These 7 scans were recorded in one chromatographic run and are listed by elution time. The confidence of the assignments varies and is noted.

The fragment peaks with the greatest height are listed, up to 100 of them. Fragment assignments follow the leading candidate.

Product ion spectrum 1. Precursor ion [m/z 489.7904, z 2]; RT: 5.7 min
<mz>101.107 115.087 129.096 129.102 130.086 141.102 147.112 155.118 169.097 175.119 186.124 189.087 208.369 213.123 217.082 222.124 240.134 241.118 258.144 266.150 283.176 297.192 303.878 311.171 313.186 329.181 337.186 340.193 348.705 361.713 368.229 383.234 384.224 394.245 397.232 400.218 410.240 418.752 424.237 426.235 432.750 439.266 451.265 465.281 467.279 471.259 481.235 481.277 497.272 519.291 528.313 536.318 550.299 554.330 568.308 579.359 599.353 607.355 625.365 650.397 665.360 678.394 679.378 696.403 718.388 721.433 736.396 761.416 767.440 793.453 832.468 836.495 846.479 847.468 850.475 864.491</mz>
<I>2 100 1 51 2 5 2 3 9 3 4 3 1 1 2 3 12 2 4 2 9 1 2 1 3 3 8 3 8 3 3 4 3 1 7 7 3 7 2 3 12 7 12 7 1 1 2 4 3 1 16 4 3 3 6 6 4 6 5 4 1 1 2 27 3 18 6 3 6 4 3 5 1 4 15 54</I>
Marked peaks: 101.107 (a1), 175.119 (y1), 311.171 (b3-18), 329.181 (b3), 400.218 (b4), 481.277 (p-17(2+)), 579.359 (y4), 650.397 (y5), 832.468 (y7-18), 850.475 (y7)
Rank 1: KAEAYLKR
P(correct): 0.40
Other candidates: KAAEYLKR (prob. 0.35)

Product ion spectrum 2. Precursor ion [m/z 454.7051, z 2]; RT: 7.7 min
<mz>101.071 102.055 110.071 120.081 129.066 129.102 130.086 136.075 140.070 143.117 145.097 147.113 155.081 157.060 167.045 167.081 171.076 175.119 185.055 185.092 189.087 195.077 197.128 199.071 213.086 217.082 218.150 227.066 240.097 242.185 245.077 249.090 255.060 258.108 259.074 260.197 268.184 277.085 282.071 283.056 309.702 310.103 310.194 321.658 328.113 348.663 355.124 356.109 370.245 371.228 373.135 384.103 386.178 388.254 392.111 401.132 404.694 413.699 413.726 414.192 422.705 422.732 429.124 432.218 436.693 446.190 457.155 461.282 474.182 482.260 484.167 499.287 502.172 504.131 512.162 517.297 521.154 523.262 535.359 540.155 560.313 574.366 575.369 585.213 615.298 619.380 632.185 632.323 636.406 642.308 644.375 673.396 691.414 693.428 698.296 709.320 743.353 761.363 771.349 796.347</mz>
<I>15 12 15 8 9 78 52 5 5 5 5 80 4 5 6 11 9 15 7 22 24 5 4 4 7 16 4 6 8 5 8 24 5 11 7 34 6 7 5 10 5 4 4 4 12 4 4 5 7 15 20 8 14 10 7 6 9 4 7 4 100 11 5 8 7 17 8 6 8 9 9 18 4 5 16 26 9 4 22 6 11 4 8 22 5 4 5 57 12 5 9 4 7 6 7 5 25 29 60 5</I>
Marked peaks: 101.071 (imm Q), 102.055 (imm E), 129.102 (y1-18), 130.086 (y1-17), 147.113 (y1), 213.086 (b2-64), 242.185 (y2-18), 249.090 (a2), 259.074 (b2-18), 260.197 (y2), 277.085 (b2), 328.113 (b3-64), 355.124 (internal-DEQ-18), 370.245 (y3-18), 371.228 (y3-17), 373.135 (internal-DEQ), 388.254 (y3), 392.111 (b3), 422.705 (p-64(2+)), 446.190 (p-17(2+)), 457.155 (b4-64), 499.287 (y4-18), 517.297 (y4), 521.154 (b4), 585.213 (b5-64), 615.298 (y5-17), 632.185 (b5-17), 632.323 (y5), 698.296 (b6-64), 743.353 (y6-18), 761.363 (y6)
Rank 1: M[+15.9949]EDEQLK
P(correct): 0.99
Other candidates: none
Chemical formula: C36H61N9O16S
Monoisotopic mass: 907.3957 Da
Intensity explained: 55%

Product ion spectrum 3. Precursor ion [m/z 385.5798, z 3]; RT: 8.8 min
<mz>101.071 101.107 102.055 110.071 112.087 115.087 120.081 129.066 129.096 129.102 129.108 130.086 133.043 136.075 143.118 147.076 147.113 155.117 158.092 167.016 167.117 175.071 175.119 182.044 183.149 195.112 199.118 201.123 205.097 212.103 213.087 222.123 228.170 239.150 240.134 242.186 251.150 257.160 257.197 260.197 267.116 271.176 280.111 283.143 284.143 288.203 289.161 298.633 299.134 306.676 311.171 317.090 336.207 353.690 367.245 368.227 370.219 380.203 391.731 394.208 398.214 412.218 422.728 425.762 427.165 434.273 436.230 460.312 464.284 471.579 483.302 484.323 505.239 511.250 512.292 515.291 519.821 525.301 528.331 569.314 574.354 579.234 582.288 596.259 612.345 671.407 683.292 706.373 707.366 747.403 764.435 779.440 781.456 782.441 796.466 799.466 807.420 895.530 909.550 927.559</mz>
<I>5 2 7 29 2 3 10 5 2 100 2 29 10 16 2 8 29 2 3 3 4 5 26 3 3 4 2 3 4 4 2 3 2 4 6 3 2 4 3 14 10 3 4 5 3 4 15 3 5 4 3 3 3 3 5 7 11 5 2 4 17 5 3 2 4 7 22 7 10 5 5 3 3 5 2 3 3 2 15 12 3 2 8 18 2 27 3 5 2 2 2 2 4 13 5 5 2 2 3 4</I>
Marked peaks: 101.071 (imm Q), 101.107 (imm K), 129.102 (y1-18), 130.086 (y1-17), 147.113 (y1), 228.170 (b2), 242.186 (y2-18), 260.197 (y2), 299.134 (internal-PNS), 336.207 (y6(2+)), 391.731 (b7(2+)), 412.218 (internal-PNSI), 460.312 (y4), 464.284 (y8(2+)), 484.323 (b4), 519.821 (y9-17(2+)), 525.301 (internal-PNSIL), 528.331 (y9(2+)), 574.354 (y5), 671.407 (y6), 764.435 (b7-18), 781.456 (y7-18), 799.466 (y7), 895.530 (b8), 909.550 (y8-18), 927.559 (y8)
Rank 1: VKKQPNSILK
P(correct): 0.99
Other candidates: none
Chemical formula: C52H95N15O14
Monoisotopic mass: 1153.7183 Da
Intensity explained: 40%

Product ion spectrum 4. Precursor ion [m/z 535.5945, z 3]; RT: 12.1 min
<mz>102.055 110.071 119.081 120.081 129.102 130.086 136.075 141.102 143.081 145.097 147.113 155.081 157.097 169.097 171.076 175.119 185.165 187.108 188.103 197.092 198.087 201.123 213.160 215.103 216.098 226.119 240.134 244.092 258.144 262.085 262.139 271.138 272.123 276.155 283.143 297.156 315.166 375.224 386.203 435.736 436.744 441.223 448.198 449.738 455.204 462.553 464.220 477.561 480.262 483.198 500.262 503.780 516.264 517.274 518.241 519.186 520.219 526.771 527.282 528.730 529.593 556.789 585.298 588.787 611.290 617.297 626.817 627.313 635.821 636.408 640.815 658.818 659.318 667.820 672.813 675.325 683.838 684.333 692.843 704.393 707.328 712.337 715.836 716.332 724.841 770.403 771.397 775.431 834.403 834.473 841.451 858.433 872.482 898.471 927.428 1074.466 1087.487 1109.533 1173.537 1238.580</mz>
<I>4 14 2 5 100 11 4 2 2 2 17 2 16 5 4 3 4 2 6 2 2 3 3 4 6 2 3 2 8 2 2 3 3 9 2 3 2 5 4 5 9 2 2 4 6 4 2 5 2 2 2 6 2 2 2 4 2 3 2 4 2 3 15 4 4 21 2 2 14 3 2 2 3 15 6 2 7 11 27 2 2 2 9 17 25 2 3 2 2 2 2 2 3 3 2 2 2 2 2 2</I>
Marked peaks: 102.055 (imm E), 129.102 (a2), 130.086 (y1-17), 147.113 (y1), 157.097 (b2), 188.103 (internal-NT-28), 198.087 (internal-NT-18), 216.098 (internal-NT), 258.144 (y2-18), 271.138 (b3), 276.155 (y2), 297.156 (internal-VNT-18), 315.166 (internal-VNT), 375.224 (y3), 529.593 (p-18(3+)), 556.789 (y10-64(2+)), 585.298 (y11-64(2+)), 588.787 (y10(2+)), 617.297 (y11(2+)), 635.821 (y12-64(2+)), 658.818 (y12-18(2+)), 659.318 (y12-18(2+) M+1), 667.820 (y12(2+)), 692.843 (y13-64(2+)), 715.836 (y13-18(2+)), 716.332 (y13-17(2+)), 724.841 (y13(2+)), 770.403 (y7-64), 834.403 (y7)
Rank 1: GVNTGGREPNTM[+15.9949]VEK
P(correct): 0.99
Other candidates: none
Chemical formula: C64H109N21O25S
Monoisotopic mass: 1603.7624 Da
Intensity explained: 61%

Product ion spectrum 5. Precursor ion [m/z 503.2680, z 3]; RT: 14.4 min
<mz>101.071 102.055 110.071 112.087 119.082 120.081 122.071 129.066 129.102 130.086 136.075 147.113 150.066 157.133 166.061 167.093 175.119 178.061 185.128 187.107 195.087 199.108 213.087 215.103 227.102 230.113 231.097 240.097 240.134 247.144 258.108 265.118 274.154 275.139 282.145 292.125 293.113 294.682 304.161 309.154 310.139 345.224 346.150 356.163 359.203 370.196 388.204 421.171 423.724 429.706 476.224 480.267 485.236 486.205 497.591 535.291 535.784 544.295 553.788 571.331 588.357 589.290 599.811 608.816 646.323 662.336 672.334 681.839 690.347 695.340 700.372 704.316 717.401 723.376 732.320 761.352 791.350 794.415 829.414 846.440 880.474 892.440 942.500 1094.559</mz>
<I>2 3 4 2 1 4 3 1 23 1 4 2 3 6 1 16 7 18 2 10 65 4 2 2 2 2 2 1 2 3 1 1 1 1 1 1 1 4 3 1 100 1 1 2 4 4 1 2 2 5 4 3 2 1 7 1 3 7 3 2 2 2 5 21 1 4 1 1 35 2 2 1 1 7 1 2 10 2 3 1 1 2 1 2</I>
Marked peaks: 101.071 (imm Q), 102.055 (imm E), 112.087 (imm R-17), 136.075 (imm Y), 175.119 (y1), 274.154 (b2-18), 275.139 (b4(2+)), 294.682 (y5(2+)), 359.203 (y6(2+)), 421.171 (internal-YEQ), 423.724 (y7(2+)), 480.267 (y8(2+)), 497.591 (p-17(3+)), 535.291 (y9-18(2+)), 535.784 (y9-17(2+)), 544.295 (y9(2+)), 571.331 (y5-17), 588.357 (y5), 589.290 (b10(2+)), 599.811 (y10-18(2+)), 608.816 (y10(2+)), 681.839 (y11-17(2+)), 690.347 (y11(2+)), 700.372 (y6-17), 717.401 (y6), 829.414 (y7-17), 846.440 (y7), 942.500 (y8-17)
Rank 1: KYEQIEEGTVRR
P(correct): 0.99
Other candidates: none
Chemical formula: C64H106N20O22
Monoisotopic mass: 1506.7791 Da
Intensity explained: 27%

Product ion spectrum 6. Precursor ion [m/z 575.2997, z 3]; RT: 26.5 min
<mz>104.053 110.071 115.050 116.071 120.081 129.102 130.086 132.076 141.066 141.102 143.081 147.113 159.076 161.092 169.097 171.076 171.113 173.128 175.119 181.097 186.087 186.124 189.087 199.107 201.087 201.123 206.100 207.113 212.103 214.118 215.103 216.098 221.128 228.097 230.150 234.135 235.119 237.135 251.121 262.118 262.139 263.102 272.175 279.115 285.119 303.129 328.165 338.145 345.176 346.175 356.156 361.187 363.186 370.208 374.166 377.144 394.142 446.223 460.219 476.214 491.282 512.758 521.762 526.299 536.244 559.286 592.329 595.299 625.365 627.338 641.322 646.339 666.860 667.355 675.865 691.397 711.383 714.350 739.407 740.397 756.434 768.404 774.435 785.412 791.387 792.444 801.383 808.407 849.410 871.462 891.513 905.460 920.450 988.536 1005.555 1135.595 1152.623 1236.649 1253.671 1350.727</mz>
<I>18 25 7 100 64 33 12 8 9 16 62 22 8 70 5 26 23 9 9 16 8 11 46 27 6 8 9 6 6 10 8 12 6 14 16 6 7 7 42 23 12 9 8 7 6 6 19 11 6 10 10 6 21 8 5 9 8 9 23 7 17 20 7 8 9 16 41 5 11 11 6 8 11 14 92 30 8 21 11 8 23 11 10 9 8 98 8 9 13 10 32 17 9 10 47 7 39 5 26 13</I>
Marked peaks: 115.050 (internal-GG), 120.081 (imm F), 129.102 (y1-18), 130.086 (y1-17), 141.066 (internal-TG-18), 141.102 (internal-AP-28), 147.113 (y1), 159.076 (internal-TG), 161.092 (a2), 169.097 (internal-AP), 171.076 (b2-18), 171.113 (internal-PT-28), 173.128 (internal-VT-28), 181.097 (internal-PT-18), 186.087 (internal-GGA), 186.124 (internal-NV-28), 189.087 (b2), 199.107 (internal-PT), 201.123 (internal-VT), 214.118 (internal-NV), 216.098 (internal-TGG), 228.097 (b3-18), 230.150 (internal-TK), 262.118 (internal-FN), 262.139 (y2), 285.119 (b4-18), 303.129 (b4), 328.165 (internal-PTF-18), 345.176 (y3-18), 346.175 (internal-PTF), 356.156 (b5-18), 361.187 (internal-FNV), 363.186 (y3), 374.166 (b5), 446.223 (internal-TKTD), 460.219 (internal-PTFN), 491.282 (y4), 559.286 (internal-PTFNV), 592.329 (y5), 627.338 (y11(2+)), 666.860 (y12-18(2+)), 667.355 (y12-17(2+)), 675.865 (y12(2+)), 691.397 (y6), 711.383 (y13(2+)), 768.404 (y15(2+)), 774.435 (y7-18), 792.444 (y7), 891.513 (y8), 988.536 (y9-17), 1005.555 (y9), 1135.595 (y10-17), 1152.623 (y10), 1236.649 (y11-17), 1253.671 (y11), 1350.727 (y12)
Rank 1: STGGAPTFNVTVTKTDK
P(correct): 0.99
Other candidates: none
Chemical formula: C74H122N20O27
Monoisotopic mass: 1722.8788 Da
Intensity explained: 66%

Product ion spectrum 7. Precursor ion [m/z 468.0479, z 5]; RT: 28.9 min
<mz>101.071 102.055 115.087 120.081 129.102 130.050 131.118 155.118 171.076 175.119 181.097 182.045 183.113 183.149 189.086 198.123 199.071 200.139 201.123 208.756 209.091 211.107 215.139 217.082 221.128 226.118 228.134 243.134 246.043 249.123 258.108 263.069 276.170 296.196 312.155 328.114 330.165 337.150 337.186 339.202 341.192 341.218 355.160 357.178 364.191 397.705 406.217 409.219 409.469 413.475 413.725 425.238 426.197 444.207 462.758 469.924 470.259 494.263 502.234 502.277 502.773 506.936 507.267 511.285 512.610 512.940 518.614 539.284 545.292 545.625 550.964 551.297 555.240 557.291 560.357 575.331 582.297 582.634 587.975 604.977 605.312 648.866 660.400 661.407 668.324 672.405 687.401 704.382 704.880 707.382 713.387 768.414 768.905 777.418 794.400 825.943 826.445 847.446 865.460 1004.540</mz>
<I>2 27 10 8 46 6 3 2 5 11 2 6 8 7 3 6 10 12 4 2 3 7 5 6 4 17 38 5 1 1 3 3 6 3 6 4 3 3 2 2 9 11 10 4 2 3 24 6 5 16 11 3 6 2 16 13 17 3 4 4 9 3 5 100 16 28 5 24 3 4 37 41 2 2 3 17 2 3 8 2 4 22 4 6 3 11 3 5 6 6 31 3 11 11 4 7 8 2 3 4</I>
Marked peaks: 101.071 (imm Q), 102.055 (imm E), 120.081 (imm F), 175.119 (y1), 189.086 (internal-ES-28), 198.123 (internal-PQ-28), 199.071 (internal-ES-18), 200.139 (a2), 211.107 (b2-17), 215.139 (internal-LE-28), 217.082 (internal-ES), 226.118 (internal-PQ), 228.134 (b2), 243.134 (internal-LE), 258.108 (internal-QE), 276.170 (internal-FK), 312.155 (internal-LES-18), 330.165 (internal-LES), 337.150 (internal-EPQ-18), 341.192 (y9(3+)), 341.218 (b3), 355.160 (internal-EPQ), 357.178 (internal-NLE), 397.705 (y7-17(2+)), 406.217 (y7(2+)), 444.207 (internal-NLES), 462.758 (y8(2+)), 470.259 (b4), 502.277 (y9-18(2+)), 502.773 (y9-17(2+)), 511.285 (y9(2+)), 518.614 (y13(3+)), 539.284 (b5-18), 550.964 (y14(3+)), 551.297 (y14(3+) M+1), 557.291 (b5), 575.331 (y10(2+)), 648.866 (y11(2+)), 668.324 (b6-18), 704.382 (y12-18(2+)), 704.880 (y12-17(2+)), 713.387 (y12(2+)), 768.414 (y13-18(2+)), 768.905 (y13-17(2+)), 777.418 (y13(2+)), 794.400 (y7-17), 825.943 (y14(2+)), 826.445 (y14(2+) M+1), 1004.540 (y9-17)
Rank 1: INLESEPQEFKPIGTAHNRR
P(correct): 0.99
Other candidates: none
Chemical formula: C101H162N32O32
Monoisotopic mass: 2335.2033 Da
Intensity explained: 67%

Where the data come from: Sample source (organism): Homo sapiens. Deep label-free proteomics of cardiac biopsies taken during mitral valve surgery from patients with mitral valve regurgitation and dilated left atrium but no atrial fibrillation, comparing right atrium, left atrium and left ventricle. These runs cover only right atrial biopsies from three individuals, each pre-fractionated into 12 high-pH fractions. Experimental condition: material: right atrium biopsy; clinical group: mitral valve regurgitation; fraction: 3. Digestion was done with trypsin. Acquisition: HCD on Q Exactive.